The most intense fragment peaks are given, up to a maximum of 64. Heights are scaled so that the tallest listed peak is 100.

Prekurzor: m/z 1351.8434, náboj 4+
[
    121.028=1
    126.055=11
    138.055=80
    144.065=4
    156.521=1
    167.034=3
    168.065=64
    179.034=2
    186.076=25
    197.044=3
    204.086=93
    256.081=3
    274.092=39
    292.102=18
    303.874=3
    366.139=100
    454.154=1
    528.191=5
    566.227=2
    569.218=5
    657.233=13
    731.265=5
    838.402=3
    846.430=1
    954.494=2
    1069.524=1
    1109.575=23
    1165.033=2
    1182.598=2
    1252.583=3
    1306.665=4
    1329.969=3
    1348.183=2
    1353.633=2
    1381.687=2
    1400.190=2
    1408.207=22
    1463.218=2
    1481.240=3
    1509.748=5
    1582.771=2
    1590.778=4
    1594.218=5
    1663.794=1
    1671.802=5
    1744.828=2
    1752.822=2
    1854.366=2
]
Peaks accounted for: no ion series assigned
Call: not identified

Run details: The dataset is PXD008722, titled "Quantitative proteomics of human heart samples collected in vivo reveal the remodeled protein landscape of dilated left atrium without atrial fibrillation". Species of origin: Homo sapiens. The proteins were cleaved with trypsin. Instrument and fragmentation method: Q Exactive, HCD.